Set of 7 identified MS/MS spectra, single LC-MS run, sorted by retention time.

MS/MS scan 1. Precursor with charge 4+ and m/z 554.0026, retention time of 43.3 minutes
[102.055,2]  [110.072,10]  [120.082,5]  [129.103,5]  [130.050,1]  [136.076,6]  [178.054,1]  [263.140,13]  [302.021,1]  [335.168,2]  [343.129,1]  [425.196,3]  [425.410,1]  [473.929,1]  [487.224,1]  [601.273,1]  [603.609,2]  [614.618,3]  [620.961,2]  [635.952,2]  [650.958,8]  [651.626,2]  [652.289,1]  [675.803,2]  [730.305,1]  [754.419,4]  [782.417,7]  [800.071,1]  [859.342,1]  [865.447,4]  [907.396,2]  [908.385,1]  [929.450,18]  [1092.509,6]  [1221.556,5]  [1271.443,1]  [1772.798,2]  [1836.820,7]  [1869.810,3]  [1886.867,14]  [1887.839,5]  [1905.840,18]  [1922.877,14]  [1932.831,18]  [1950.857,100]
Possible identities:
1. HMRFPLM(ox)YEENSRENPF (prob. 95%)
Calculated monoisotopic mass: 2211.9830 Da; Intensity explained: 74%; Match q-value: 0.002; Source protein: Secretogranin-2 (Scg2, Q03517)
Interpreted peaks:
[102.055,2][E immonium]  [110.072,10][H immonium]  [120.082,5][F immonium]  [129.103,5][n/a]  [130.050,1][n/a]  [136.076,6][Y immonium]  [178.054,1][n/a]  [263.140,13][y2]  [302.021,1][n/a]  [335.168,2][b5^2+]  [343.129,1][n/a]  [425.196,3][n/a]  [425.410,1][n/a]  [473.929,1][n/a]  [487.224,1][int ENSR]  [601.273,1][n/a]  [603.609,2][n/a]  [614.618,3][n/a]  [620.961,2][n/a]  [635.952,2][n/a]  [650.958,8][b15^3+]  [651.626,2][n/a]  [652.289,1][n/a]  [675.803,2][b10^2+]  [730.305,1][n/a]  [754.419,4][a6]  [782.417,7][b6]  [800.071,1][n/a]  [859.342,1][n/a]  [865.447,4][b7-CH4SO]  [907.396,2][n/a]  [908.385,1][n/a]  [929.450,18][b7]  [1092.509,6][b8]  [1221.556,5][b9]  [1271.443,1][n/a]  [1772.798,2][n/a]  [1836.820,7][b14]  [1869.810,3][n/a]  [1886.867,14][b15-CH4SO]  [1887.839,5][n/a]  [1905.840,18][n/a]  [1922.877,14][a15]  [1932.831,18][n/a]  [1950.857,100][b15]

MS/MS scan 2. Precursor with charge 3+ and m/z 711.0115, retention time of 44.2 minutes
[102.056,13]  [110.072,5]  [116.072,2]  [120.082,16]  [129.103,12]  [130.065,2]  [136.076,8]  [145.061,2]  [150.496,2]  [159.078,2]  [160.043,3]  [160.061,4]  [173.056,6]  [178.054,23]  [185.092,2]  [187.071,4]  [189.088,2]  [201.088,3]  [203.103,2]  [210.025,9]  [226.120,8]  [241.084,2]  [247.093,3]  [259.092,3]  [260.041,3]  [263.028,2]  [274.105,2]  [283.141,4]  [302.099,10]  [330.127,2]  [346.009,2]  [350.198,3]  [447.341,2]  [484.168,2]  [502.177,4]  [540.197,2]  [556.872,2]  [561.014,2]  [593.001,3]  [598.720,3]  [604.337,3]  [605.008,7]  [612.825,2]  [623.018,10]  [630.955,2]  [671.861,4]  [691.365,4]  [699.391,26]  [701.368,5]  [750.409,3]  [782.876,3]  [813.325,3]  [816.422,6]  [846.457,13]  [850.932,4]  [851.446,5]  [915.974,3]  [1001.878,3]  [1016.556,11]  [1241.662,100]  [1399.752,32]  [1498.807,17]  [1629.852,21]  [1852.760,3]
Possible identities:
1. DGEEAMVGTPQGLFPQGGKGR (prob. 99%)
Calculated monoisotopic mass: 2130.0164 Da; Intensity explained: 67%; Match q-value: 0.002; Source protein: Chromogranin-A (Chga, P26339)
Interpreted peaks:
[102.056,13][E immonium]  [110.072,5][n/a]  [116.072,2][n/a]  [120.082,16][F immonium]  [129.103,12][n/a]  [130.065,2][n/a]  [136.076,8][n/a]  [145.061,2][a2]  [150.496,2][n/a]  [159.078,2][int GT]  [160.043,3][n/a]  [160.061,4][n/a]  [173.056,6][b2]  [178.054,23][n/a]  [185.092,2][n/a]  [187.071,4][int GE]  [189.088,2][n/a]  [201.088,3][int EA]  [203.103,2][n/a]  [210.025,9][n/a]  [226.120,8][int PQ]  [241.084,2][int EE-H2O]  [247.093,3][n/a]  [259.092,3][int EE]  [260.041,3][n/a]  [263.028,2][n/a]  [274.105,2][a3]  [283.141,4][int PQG]  [302.099,10][b3]  [330.127,2][int EEA]  [346.009,2][n/a]  [350.198,3][y7^2+]  [447.341,2][n/a]  [484.168,2][b5-H2O]  [502.177,4][b5]  [540.197,2][n/a]  [556.872,2][n/a]  [561.014,2][n/a]  [593.001,3][n/a]  [598.720,3][n/a]  [604.337,3][n/a]  [605.008,7][n/a]  [612.825,2][y12-NH3^2+]  [623.018,10][n/a]  [630.955,2][n/a]  [671.861,4][y13^2+]  [691.365,4][y14-H2O^2+]  [699.391,26][y7]  [701.368,5][n/a]  [750.409,3][n/a]  [782.876,3][n/a]  [813.325,3][n/a]  [816.422,6][n/a]  [846.457,13][y8]  [850.932,4][y17^2+]  [851.446,5][n/a]  [915.974,3][n/a]  [1001.878,3][n/a]  [1016.556,11][y10]  [1241.662,100][y12]  [1399.752,32][y14]  [1498.807,17][y15]  [1629.852,21][y16]  [1852.760,3][n/a]

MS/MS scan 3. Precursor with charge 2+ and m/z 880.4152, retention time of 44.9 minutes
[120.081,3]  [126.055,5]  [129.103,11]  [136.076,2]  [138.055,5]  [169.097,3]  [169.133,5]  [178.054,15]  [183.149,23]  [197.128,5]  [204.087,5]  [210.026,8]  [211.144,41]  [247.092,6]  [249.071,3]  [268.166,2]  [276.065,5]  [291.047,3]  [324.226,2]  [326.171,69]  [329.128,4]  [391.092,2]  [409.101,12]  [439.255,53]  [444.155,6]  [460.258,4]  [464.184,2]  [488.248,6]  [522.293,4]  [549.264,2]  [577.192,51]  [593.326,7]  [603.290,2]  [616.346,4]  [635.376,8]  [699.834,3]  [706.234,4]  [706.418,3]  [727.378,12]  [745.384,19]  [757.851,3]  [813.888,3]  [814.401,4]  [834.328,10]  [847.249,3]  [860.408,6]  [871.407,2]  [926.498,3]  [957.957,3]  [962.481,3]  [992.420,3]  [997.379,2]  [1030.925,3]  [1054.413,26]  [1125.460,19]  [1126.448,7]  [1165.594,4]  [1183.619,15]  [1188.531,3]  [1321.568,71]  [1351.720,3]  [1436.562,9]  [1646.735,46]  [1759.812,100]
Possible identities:
1. IPLDPVAGYKEPAC(cam)DD (prob. 99%)
Calculated monoisotopic mass: 1758.8135 Da; Intensity explained: 80%; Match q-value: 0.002; Source protein: Alpha-2-HS-glycoprotein (AHSG, P12763)
Interpreted peaks:
[120.081,3][n/a]  [126.055,5][n/a]  [129.103,11][n/a]  [136.076,2][Y immonium]  [138.055,5][n/a]  [169.097,3][int PA]  [169.133,5][int PV-CO]  [178.054,15][n/a]  [183.149,23][a2]  [197.128,5][int PV]  [204.087,5][n/a]  [210.026,8][n/a]  [211.144,41][b2]  [247.092,6][n/a]  [249.071,3][y2]  [268.166,2][int PVA]  [276.065,5][int C(cam)D]  [291.047,3][n/a]  [324.226,2][b3]  [326.171,69][int PLD]  [329.128,4][int PAC(cam)]  [391.092,2][y3-H2O]  [409.101,12][y3]  [439.255,53][b4]  [444.155,6][int PAC(cam)D]  [460.258,4][n/a]  [464.184,2][n/a]  [488.248,6][int PVAGY]  [522.293,4][int PLDPV]  [549.264,2][n/a]  [577.192,51][y5]  [593.326,7][int PLDPVA]  [603.290,2][n/a]  [616.346,4][int PVAGYK]  [635.376,8][b6]  [699.834,3][n/a]  [706.234,4][y6]  [706.418,3][b7]  [727.378,12][n/a]  [745.384,19][n/a]  [757.851,3][n/a]  [813.888,3][b15^2+]  [814.401,4][n/a]  [834.328,10][y7]  [847.249,3][n/a]  [860.408,6][n/a]  [871.407,2][prec-H2O^2+]  [926.498,3][b9]  [957.957,3][n/a]  [962.481,3][n/a]  [992.420,3][n/a]  [997.379,2][y8]  [1030.925,3][n/a]  [1054.413,26][y9]  [1125.460,19][y10]  [1126.448,7][n/a]  [1165.594,4][n/a]  [1183.619,15][b11]  [1188.531,3][n/a]  [1321.568,71][y12]  [1351.720,3][b13]  [1436.562,9][n/a]  [1646.735,46][y15]  [1759.812,100][prec]

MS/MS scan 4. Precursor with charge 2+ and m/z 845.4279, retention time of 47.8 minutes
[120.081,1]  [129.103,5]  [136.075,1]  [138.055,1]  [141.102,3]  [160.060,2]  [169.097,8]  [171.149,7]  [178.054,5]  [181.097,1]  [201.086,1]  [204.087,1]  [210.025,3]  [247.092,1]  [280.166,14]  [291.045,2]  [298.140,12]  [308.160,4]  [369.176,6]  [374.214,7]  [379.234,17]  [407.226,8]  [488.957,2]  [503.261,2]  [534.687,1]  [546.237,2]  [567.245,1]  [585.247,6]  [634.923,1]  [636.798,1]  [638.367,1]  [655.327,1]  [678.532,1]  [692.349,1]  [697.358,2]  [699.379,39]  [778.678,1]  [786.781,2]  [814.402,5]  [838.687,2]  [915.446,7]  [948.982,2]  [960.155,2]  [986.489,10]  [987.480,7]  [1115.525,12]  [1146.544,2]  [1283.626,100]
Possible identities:
1. (pyro)-QPVVPAEATDPVEQRA (prob. 99%)
Calculated monoisotopic mass: 1688.8370 Da; Intensity explained: 81%; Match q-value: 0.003; Source protein: Cholecystokinin (Cck, P09240)
Interpreted peaks:
[120.081,1][n/a]  [129.103,5][n/a]  [136.075,1][n/a]  [138.055,1][n/a]  [141.102,3][int PA-CO]  [160.060,2][n/a]  [169.097,8][int PA]  [171.149,7][n/a]  [178.054,5][n/a]  [181.097,1][a2]  [201.086,1][int AE]  [204.087,1][n/a]  [210.025,3][n/a]  [247.092,1][n/a]  [280.166,14][a3]  [291.045,2][n/a]  [298.140,12][int PAE]  [308.160,4][b3]  [369.176,6][int PAEA]  [374.214,7][y3]  [379.234,17][a4]  [407.226,8][b4]  [488.957,2][n/a]  [503.261,2][y4]  [534.687,1][n/a]  [546.237,2][n/a]  [567.245,1][n/a]  [585.247,6][int PAEATD]  [634.923,1][n/a]  [636.798,1][n/a]  [638.367,1][n/a]  [655.327,1][n/a]  [678.532,1][n/a]  [692.349,1][n/a]  [697.358,2][n/a]  [699.379,39][y6]  [778.678,1][n/a]  [786.781,2][n/a]  [814.402,5][y7]  [838.687,2][n/a]  [915.446,7][y8]  [948.982,2][n/a]  [960.155,2][n/a]  [986.489,10][y9]  [987.480,7][n/a]  [1115.525,12][y10]  [1146.544,2][n/a]  [1283.626,100][y12]

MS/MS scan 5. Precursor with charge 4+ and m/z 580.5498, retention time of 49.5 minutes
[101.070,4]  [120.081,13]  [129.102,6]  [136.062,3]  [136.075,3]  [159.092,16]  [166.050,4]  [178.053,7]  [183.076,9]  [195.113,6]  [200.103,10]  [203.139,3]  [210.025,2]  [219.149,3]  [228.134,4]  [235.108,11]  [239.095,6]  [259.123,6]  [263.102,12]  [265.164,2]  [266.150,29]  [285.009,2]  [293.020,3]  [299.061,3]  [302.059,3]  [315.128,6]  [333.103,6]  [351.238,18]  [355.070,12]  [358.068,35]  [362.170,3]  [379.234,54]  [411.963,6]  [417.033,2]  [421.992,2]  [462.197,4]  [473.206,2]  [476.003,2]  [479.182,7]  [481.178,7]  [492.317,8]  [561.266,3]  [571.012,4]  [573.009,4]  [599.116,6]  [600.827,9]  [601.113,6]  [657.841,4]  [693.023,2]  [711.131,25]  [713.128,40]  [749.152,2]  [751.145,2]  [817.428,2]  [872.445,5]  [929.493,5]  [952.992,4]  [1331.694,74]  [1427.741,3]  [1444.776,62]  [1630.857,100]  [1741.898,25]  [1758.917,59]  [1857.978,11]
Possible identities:
1. AQDFVQWLMNTKRNRNNIA (prob. 99%)
Calculated monoisotopic mass: 2318.1702 Da; Intensity explained: 56%; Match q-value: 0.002; Source protein: Pro-glucagon (Gcg, P55095)
Interpreted peaks:
[101.070,4][Q immonium]  [120.081,13][F immonium]  [129.102,6][n/a]  [136.062,3][n/a]  [136.075,3][n/a]  [159.092,16][W immonium]  [166.050,4][n/a]  [178.053,7][n/a]  [183.076,9][b2-NH3]  [195.113,6][n/a]  [200.103,10][b2]  [203.139,3][y2]  [210.025,2][n/a]  [219.149,3][n/a]  [228.134,4][int VQ]  [235.108,11][int DF-CO]  [239.095,6][n/a]  [259.123,6][n/a]  [263.102,12][int DF]  [265.164,2][n/a]  [266.150,29][n/a]  [285.009,2][n/a]  [293.020,3][n/a]  [299.061,3][n/a]  [302.059,3][n/a]  [315.128,6][b3]  [333.103,6][n/a]  [351.238,18][n/a]  [355.070,12][n/a]  [358.068,35][n/a]  [362.170,3][int DFV]  [379.234,54][n/a]  [411.963,6][n/a]  [417.033,2][n/a]  [421.992,2][n/a]  [462.197,4][b4]  [473.206,2][n/a]  [476.003,2][n/a]  [479.182,7][n/a]  [481.178,7][n/a]  [492.317,8][n/a]  [561.266,3][b5]  [571.012,4][n/a]  [573.009,4][n/a]  [599.116,6][n/a]  [600.827,9][y10^2+]  [601.113,6][n/a]  [657.841,4][y11-NH3^2+]  [693.023,2][n/a]  [711.131,25][n/a]  [713.128,40][n/a]  [749.152,2][n/a]  [751.145,2][n/a]  [817.428,2][n/a]  [872.445,5][n/a]  [929.493,5][y15^2+]  [952.992,4][n/a]  [1331.694,74][y11]  [1427.741,3][y12-NH3]  [1444.776,62][y12]  [1630.857,100][y13]  [1741.898,25][y14-NH3]  [1758.917,59][y14]  [1857.978,11][y15]

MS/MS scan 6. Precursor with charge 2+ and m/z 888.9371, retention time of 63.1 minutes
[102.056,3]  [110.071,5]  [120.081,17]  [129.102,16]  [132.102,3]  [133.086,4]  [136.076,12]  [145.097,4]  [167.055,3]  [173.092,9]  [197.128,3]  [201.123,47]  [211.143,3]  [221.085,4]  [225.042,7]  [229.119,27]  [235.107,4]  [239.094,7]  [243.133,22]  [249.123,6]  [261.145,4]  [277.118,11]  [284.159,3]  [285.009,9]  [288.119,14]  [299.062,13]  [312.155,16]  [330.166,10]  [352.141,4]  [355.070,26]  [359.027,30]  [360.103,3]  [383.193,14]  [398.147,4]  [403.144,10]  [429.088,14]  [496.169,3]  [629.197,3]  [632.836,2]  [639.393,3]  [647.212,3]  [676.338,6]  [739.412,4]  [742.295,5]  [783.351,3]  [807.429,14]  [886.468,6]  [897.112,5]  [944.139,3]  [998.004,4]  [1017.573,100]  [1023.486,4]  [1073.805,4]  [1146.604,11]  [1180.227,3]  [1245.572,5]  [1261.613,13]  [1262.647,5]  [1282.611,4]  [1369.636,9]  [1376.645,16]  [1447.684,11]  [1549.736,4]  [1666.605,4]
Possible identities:
1. DITADDEPLGRVSFEL (prob. 99%)
Calculated monoisotopic mass: 1775.8578 Da; Intensity explained: 64%; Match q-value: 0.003; Source protein: Peptidyl-prolyl cis-trans isomerase A (Ppia, P17742)
Interpreted peaks:
[102.056,3][E immonium]  [110.071,5][n/a]  [120.081,17][F immonium]  [129.102,16][n/a]  [132.102,3][y1]  [133.086,4][n/a]  [136.076,12][n/a]  [145.097,4][int TA-CO]  [167.055,3][n/a]  [173.092,9][int TA]  [197.128,3][n/a]  [201.123,47][a2]  [211.143,3][int PL]  [221.085,4][n/a]  [225.042,7][n/a]  [229.119,27][b2]  [235.107,4][int SF]  [239.094,7][n/a]  [243.133,22][y2-H2O]  [249.123,6][int FE-CO]  [261.145,4][y2]  [277.118,11][int FE]  [284.159,3][n/a]  [285.009,9][n/a]  [288.119,14][int TAD]  [299.062,13][n/a]  [312.155,16][b3-H2O]  [330.166,10][b3]  [352.141,4][n/a]  [355.070,26][n/a]  [359.027,30][n/a]  [360.103,3][int DDE]  [383.193,14][b4-H2O]  [398.147,4][n/a]  [403.144,10][int TADD]  [429.088,14][n/a]  [496.169,3][n/a]  [629.197,3][n/a]  [632.836,2][n/a]  [639.393,3][n/a]  [647.212,3][n/a]  [676.338,6][b13-H2O^2+]  [739.412,4][n/a]  [742.295,5][b7-H2O]  [783.351,3][n/a]  [807.429,14][y7]  [886.468,6][n/a]  [897.112,5][n/a]  [944.139,3][n/a]  [998.004,4][n/a]  [1017.573,100][y9]  [1023.486,4][n/a]  [1073.805,4][n/a]  [1146.604,11][y10]  [1180.227,3][n/a]  [1245.572,5][n/a]  [1261.613,13][y11]  [1262.647,5][n/a]  [1282.611,4][b12]  [1369.636,9][b13]  [1376.645,16][y12]  [1447.684,11][y13]  [1549.736,4][n/a]  [1666.605,4][n/a]

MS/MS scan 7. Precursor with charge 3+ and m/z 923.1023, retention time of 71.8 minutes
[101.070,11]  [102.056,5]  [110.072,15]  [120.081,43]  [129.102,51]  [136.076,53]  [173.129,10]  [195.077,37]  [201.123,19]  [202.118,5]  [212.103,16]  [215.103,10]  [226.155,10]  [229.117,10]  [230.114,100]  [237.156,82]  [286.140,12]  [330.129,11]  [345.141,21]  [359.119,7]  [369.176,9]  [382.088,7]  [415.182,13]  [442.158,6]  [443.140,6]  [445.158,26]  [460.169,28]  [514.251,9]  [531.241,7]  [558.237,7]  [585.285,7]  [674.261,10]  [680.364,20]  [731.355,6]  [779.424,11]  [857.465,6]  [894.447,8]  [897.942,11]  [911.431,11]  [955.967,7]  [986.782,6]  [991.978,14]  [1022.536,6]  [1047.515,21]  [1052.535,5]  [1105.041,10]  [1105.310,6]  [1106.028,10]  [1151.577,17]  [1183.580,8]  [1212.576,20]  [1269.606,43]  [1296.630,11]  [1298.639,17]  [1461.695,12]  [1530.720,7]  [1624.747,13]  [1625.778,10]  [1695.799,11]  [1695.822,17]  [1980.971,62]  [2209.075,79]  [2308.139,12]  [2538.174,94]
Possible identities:
1. TQDDVDIADVAYYFEKDVKGESLF (prob. 99%)
Calculated monoisotopic mass: 2766.2912 Da; Intensity explained: 68%; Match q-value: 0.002
Interpreted peaks:
[101.070,11][Q immonium]  [102.056,5][E immonium]  [110.072,15][n/a]  [120.081,43][F immonium]  [129.102,51][n/a]  [136.076,53][Y immonium]  [173.129,10][int SL-CO]  [195.077,37][n/a]  [201.123,19][int SL]  [202.118,5][a2]  [212.103,16][b2-H2O]  [215.103,10][int DV]  [226.155,10][n/a]  [229.117,10][int DI]  [230.114,100][b2]  [237.156,82][n/a]  [286.140,12][int ADV]  [330.129,11][int DDV]  [345.141,21][b3]  [359.119,7][int QDD]  [369.176,9][n/a]  [382.088,7][n/a]  [415.182,13][int DIAD]  [442.158,6][b4-H2O]  [443.140,6][b4-NH3]  [445.158,26][int DDVD]  [460.169,28][b4]  [514.251,9][n/a]  [531.241,7][n/a]  [558.237,7][n/a]  [585.285,7][n/a]  [674.261,10][b6]  [680.364,20][y6]  [731.355,6][y12^2+]  [779.424,11][y7]  [857.465,6][n/a]  [894.447,8][y8]  [897.942,11][y15^2+]  [911.431,11][n/a]  [955.967,7][n/a]  [986.782,6][n/a]  [991.978,14][n/a]  [1022.536,6][y9]  [1047.515,21][y18^2+]  [1052.535,5][n/a]  [1105.041,10][y19^2+]  [1105.310,6][n/a]  [1106.028,10][n/a]  [1151.577,17][y10]  [1183.580,8][n/a]  [1212.576,20][n/a]  [1269.606,43][y22^2+]  [1296.630,11][n/a]  [1298.639,17][y11]  [1461.695,12][n/a]  [1530.720,7][n/a]  [1624.747,13][n/a]  [1625.778,10][n/a]  [1695.799,11][n/a]  [1695.822,17][y14]  [1980.971,62][y17]  [2209.075,79][y19]  [2308.139,12][y20]  [2538.174,94][y22]

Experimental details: Sampled organism(s): Mus musculus. Measurement was carried out with no protease digestion. The peptides were measured on Q Exactive.